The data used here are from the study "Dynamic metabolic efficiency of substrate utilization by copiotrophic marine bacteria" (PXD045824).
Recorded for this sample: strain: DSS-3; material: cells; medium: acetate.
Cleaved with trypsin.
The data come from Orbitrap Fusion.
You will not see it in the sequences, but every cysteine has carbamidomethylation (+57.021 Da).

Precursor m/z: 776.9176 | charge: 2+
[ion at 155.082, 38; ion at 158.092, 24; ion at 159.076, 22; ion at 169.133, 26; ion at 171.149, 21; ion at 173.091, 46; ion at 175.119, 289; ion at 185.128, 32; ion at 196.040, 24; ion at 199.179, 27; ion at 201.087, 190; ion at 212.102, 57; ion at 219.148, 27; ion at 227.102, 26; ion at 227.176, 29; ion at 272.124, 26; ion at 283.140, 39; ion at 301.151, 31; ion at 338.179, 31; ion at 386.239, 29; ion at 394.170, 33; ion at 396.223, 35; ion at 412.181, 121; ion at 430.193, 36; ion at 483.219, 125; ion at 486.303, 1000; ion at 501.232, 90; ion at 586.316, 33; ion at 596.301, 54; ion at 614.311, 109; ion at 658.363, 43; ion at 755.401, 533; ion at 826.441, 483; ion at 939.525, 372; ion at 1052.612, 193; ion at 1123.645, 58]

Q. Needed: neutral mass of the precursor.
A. 1551.821 Da, the result of (m/z minus 1.00728) times 2.

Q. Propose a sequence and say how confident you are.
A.
1) AEAGTALIAPGDPTIR (prob. 0.99)

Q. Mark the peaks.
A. {"155.082": "internal PG", "158.092": "y1-NH3", "159.076": "internal GT", "173.091": "a2", "175.119": "y1", "185.128": "internal AL", "199.179": "internal LI-CO", "201.087": "b2", "227.176": "internal LI", "272.124": "b3", "301.151": "internal AGTA", "412.181": "b5-H2O", "430.193": "b5", "483.219": "b6-H2O", "486.303": "y4", "501.232": "b6", "586.316": "a7", "596.301": "b7-H2O", "614.311": "b7", "755.401": "y7", "826.441": "y8", "939.525": "y9", "1052.612": "y10", "1123.645": "y11"}

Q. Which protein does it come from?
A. Molybdopterin-guanine dinucleotide biosynthesis protein B (mobB, Q5LX90, Ruegeria pomeroyi), residues 115 to 130.